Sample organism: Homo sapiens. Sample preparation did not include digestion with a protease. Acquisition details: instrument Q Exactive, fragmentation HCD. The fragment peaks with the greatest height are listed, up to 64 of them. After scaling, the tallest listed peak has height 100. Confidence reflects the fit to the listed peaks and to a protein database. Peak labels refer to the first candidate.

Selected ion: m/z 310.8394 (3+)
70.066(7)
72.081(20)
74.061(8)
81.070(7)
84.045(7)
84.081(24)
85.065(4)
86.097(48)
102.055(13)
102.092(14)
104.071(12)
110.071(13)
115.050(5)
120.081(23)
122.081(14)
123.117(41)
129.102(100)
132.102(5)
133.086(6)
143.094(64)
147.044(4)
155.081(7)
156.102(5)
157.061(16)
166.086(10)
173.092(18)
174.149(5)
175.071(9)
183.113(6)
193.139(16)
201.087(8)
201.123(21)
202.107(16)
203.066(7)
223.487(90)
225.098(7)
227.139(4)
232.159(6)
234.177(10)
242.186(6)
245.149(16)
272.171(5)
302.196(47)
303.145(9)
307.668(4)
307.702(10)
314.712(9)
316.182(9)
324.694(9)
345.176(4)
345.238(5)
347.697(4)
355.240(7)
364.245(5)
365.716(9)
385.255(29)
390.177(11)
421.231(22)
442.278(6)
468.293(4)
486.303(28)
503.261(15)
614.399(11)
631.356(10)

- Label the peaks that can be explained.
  {"166.086": "y1 +F", "303.145": "y2 +H", "390.177": "y3 +S", "503.261": "y4 +I", "631.356": "y5 +K", "316.182": "y5(2+)", "365.716": "y6(2+) +V", "201.087": "b2 +AE", "307.668": "y5-NH3(2+)", "421.231": "y7-H2O(2+)", "173.092": "a2", "72.081": "Imm-V", "84.045": "Imm-E-H2O", "84.081": "Imm-K-NH3", "86.097": "Imm-L/I", "102.055": "Imm-E", "110.071": "Imm-H", "120.081": "Imm-F"}

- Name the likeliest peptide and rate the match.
  AEVKISHF, very high

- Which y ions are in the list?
  y1, y2, y3, y4, y5 and y6.

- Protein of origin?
  Abnormal spindle-like microcephaly-associated protein (ASPM, Q8IZT6), residues 75 to 82.

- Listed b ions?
  b2.

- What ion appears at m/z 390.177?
  Identity of m/z 390.177: y3 - the last 3 residues (SHF), charge 1+.